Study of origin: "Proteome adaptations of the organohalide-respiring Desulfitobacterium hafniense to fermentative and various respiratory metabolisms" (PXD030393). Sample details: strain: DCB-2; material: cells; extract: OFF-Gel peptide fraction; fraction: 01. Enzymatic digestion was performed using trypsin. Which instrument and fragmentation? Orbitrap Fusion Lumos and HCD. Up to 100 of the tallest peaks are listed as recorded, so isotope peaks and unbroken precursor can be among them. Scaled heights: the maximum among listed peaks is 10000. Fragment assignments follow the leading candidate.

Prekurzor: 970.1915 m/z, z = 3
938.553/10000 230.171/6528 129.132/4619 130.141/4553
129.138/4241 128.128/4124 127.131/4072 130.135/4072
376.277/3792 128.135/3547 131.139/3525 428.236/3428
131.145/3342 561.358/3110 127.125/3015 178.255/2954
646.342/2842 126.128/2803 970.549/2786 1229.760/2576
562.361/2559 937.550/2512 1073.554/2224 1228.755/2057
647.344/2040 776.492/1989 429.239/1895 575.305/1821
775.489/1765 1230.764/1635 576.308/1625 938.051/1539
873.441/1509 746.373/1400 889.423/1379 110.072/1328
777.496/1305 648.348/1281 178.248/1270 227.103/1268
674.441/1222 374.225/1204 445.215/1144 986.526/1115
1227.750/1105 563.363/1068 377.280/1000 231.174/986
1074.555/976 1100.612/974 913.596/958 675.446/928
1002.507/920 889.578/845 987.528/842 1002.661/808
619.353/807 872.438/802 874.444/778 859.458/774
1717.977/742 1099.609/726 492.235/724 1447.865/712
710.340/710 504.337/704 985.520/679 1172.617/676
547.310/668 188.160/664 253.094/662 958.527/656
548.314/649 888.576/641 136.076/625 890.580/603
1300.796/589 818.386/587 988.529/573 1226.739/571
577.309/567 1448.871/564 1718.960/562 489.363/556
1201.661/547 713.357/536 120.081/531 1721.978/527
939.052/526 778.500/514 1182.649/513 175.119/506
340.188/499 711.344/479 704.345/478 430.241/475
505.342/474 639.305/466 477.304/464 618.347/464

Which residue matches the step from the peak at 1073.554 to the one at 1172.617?
Here the gap is 99.063, a match for valine (V) with its residue mass of 99.068.

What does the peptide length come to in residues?
Its length is 23 residues.

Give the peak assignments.
y1 at 376.28, y2 at 489.36, y6 at 913.60, y10 at 1227.75, b4 at 746.37, b5 at 859.46, b6 at 958.53, b7 at 1073.55, b8 at 1172.62, b9-H2O++ at 646.34, b10-NH3++ at 704.35, b15-H2O++ at 889.42, immonium H at 110.07, whole tag at 230.17, reporter ion at 126.13, reporter ion at 127.13, reporter ion at 127.13, reporter ion at 128.13, reporter ion at 128.14, reporter ion at 129.13, reporter ion at 129.14, reporter ion at 130.14, reporter ion at 130.14, reporter ion at 131.14, reporter ion at 131.15, whole tag isotope at 231.17, y1 isotope at 377.28, b7 isotope at 1074.56

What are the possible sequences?
* [TMT6plex]-C[Carbamidomethyl]QVEIVDVHDEAGGGSLPDVLLK[TMT6plex] (almost certain, 99%)
Apparently also in the isolation window: [TMT6plex]-M[Oxidation]DFAPELITIGQK[TMT6plex]/2 at m/z 969.05, with b2 at 492.24, y2 at 504.34, y3 at 561.36, b3 at 639.31, y4 at 674.44, b4 at 710.34, y5 at 775.49, y6 at 888.58